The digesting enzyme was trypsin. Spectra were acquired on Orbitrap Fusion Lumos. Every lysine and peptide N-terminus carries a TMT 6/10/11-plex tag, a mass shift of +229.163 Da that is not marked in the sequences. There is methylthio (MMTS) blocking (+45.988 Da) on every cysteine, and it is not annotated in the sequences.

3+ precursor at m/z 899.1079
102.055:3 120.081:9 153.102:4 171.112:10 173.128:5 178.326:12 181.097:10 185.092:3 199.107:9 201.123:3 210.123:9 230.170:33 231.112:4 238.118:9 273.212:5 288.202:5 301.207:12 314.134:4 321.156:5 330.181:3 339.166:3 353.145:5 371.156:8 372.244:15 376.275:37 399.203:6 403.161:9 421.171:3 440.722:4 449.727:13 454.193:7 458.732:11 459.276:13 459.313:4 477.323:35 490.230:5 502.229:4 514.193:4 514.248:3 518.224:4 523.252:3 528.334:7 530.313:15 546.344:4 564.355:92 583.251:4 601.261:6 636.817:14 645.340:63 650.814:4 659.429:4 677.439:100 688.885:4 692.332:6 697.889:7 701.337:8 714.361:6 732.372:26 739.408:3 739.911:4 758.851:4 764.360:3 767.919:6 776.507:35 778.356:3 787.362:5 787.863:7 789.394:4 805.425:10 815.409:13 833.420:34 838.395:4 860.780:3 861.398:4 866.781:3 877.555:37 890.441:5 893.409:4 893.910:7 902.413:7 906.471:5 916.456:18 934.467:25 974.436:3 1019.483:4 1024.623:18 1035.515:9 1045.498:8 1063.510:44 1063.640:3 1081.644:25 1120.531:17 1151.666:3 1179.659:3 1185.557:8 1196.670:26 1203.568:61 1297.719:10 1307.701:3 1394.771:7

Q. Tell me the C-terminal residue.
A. It is lysine (K).

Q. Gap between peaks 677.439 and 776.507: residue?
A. The two peaks differ by 99.068; this matches valine (V), residue mass 99.068.

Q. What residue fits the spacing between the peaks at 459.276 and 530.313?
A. The peaks are 71.037 apart, matching alanine (A) with residue mass 71.037.

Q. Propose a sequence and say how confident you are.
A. {"AASADSTTEGT[+79.9663]PTDGFTVLSTK": "confident, 99%"}

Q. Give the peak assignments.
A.
- y1 +K, 376.275
- y2 +T, 477.323
- y3 +S, 564.355
- y4 +L, 677.439
- y5 +V, 776.507
- y6 +T, 877.555
- y7 +F, 1024.623
- y8 +G, 1081.644
- y9 +D, 1196.670
- y10 +T, 1297.719
- y11 +P, 1394.771
- y11^2, 697.889
- b1 +A, 301.207
- b2 +A, 372.244
- b3 +S, 459.276
- b4 +A, 530.313
- b5 +D, 645.340
- b6 +S, 732.372
- b7 +T, 833.420
- b8 +T, 934.467
- b9 +E, 1063.510
- b10 +G, 1120.531
- y2-H2O, 459.313
- y3-H2O, 546.344
- y4-H2O, 659.429
- y8-H2O, 1063.640
- y11-H2O^2, 688.885
- y12-H3PO4^2, 739.408
- y13-H3PO4^2, 767.919
- b6-H2O, 714.361
- b7-H2O, 815.409
- b8-H2O, 916.456
- b9-H2O, 1045.498
- b11-H3PO4, 1203.568
- a1, 273.212
- a7, 805.425
- a8, 906.471
- a9, 1035.515
- PT-CO internal, 171.112
- TV-CO internal, 173.128
- PT-H2O internal, 181.097
- PT internal, 199.107
- TV internal, 201.123
- PTD internal, 314.134
- PTDG internal, 371.156
- TDGF internal, 421.171
- PTDGF internal, 518.224
- imm. E, 102.055
- imm. F, 120.081
- intact tag, 230.170
- y12-H3PO4^2 M+1, 739.911

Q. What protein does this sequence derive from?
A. Core histone macro-H2A.1 (Macroh2a1, Q9QZQ8), residues 168 to 189.

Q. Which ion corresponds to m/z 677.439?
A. m/z 677.439, ion y4, the last 4 residues (LSTK), charge 1+.

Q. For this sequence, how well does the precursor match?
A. The calculated m/z is 899.1087, so the error is -0.9 ppm.